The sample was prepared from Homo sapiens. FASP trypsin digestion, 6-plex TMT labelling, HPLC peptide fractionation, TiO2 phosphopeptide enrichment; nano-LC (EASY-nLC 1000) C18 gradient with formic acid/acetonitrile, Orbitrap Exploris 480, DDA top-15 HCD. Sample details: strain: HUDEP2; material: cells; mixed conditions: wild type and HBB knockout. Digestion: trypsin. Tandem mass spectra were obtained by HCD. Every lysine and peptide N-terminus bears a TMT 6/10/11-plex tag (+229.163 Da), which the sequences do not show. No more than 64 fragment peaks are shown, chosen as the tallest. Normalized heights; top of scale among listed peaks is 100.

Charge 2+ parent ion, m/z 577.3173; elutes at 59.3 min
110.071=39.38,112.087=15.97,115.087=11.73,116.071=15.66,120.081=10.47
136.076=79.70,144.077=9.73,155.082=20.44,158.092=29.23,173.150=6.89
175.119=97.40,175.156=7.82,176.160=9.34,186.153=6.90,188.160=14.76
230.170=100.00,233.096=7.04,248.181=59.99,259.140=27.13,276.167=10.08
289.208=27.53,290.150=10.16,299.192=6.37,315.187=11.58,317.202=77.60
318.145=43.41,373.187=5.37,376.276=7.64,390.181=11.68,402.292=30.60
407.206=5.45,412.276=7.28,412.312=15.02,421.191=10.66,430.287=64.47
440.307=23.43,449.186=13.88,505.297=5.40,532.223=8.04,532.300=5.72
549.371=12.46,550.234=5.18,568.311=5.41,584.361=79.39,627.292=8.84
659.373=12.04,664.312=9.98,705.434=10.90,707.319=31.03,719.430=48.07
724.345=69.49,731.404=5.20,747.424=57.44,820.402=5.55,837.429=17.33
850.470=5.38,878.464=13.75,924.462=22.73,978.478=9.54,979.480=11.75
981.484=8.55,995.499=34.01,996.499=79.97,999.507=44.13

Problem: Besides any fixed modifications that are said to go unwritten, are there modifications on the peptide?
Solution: No, none.

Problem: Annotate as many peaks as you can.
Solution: {"y1 +R": 175.119, "y2 +T": 276.167, "y3 +M": 407.206, "y5 +GY": 627.292, "y6 +P": 724.345, "y7 +L": 837.429, "b1 +S": 317.202, "b2 +L": 430.287, "b4 +PG": 584.361, "b5 +Y": 747.424, "b6 +M": 878.464, "y1-NH3": 158.092, "y2-NH3": 259.140, "y3-NH3": 390.181, "y6-NH3": 707.319, "y7-NH3": 820.402, "b2-H2O": 412.276, "a1": 289.208, "a2": 402.292, "a5": 719.430, "a6": 850.470, "precursor-H2O++": 568.311, "internal-PG": 155.082, "internal-MT": 233.096, "internal-PGY": 318.145, "internal-PGYM": 449.186, "internal-PGYMT": 550.234, "Imm-R-NH3": 112.087, "Imm-Y": 136.076, "whole tag": 230.170}

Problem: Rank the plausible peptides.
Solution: {"SLPGYMTR": "99%"}